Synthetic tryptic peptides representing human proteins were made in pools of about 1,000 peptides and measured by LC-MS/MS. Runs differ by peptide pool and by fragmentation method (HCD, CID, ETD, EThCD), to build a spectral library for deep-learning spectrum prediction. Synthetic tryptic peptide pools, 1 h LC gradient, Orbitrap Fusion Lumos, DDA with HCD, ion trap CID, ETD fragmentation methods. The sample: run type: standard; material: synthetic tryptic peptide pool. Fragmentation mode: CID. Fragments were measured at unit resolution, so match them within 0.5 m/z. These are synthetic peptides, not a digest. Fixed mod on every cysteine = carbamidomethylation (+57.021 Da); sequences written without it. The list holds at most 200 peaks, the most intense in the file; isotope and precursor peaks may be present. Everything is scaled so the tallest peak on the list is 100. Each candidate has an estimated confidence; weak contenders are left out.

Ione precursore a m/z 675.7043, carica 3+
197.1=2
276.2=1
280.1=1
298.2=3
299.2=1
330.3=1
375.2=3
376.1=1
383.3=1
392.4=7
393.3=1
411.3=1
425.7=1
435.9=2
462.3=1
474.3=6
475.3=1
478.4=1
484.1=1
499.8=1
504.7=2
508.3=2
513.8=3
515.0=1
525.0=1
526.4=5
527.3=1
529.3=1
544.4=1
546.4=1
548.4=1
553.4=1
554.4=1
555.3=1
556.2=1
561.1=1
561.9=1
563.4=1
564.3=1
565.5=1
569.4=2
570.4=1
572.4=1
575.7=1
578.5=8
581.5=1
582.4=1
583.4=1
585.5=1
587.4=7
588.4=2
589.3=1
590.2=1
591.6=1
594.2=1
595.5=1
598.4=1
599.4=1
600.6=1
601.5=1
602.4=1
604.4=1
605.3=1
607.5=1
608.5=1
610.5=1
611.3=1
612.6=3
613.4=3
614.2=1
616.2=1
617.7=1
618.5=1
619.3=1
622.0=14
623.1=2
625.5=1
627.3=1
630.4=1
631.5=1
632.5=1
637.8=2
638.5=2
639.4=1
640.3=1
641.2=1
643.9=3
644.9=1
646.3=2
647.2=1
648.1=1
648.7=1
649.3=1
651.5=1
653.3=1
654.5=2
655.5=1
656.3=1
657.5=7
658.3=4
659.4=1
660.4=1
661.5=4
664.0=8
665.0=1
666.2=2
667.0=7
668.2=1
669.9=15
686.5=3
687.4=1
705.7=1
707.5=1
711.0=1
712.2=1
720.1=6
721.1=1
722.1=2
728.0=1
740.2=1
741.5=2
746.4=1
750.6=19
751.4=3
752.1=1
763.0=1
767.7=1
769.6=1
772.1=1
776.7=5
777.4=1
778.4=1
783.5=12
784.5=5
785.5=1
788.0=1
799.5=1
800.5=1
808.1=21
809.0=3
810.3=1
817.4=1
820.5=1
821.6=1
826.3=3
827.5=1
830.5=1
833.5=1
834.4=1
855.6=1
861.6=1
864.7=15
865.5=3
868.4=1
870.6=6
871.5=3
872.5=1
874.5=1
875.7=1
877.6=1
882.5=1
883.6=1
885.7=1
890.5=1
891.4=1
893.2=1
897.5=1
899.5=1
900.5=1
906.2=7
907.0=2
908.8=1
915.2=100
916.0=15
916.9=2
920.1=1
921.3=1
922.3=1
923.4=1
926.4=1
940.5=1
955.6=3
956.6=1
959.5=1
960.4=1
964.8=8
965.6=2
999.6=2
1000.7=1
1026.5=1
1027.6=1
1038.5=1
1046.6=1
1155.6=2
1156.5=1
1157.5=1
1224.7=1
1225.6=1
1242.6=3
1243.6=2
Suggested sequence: PVTLDGERSAESPVLVVTR (prob. 99%)
Order taken from the database: G6-E7, R8-A10, V17-R19
Fragment assignments: 375.2 y3, 474.3 y4, 587.4 y5, 686.5 y6, 783.5 y7, 392.4 y7++, 870.6 y8, 435.9 y8++, 999.6 y9, 657.5 y12++, 750.6 y14++, 808.1 y15++, 864.7 y16++, 915.2 y17++, 964.8 y18++, 298.2 b3, 526.4 b5, 513.8 b10++, 1155.6 b11, 578.5 b11++, 1242.6 b12, 622.0 b12++, 720.1 b14++, 776.7 b15++, 741.5 y14-H2O++, 661.5 b13-H2O++, 669.9 p-H2O+++, 376.1 y3 M+1, 475.3 y4 M+1, 527.3 b5 M+1, 588.4 y5 M+1, 687.4 y6 M+1, 784.5 y7 M+1, 871.5 y8 M+1, 1000.7 y9 M+1, 1156.5 b11 M+1, 1243.6 b12 M+1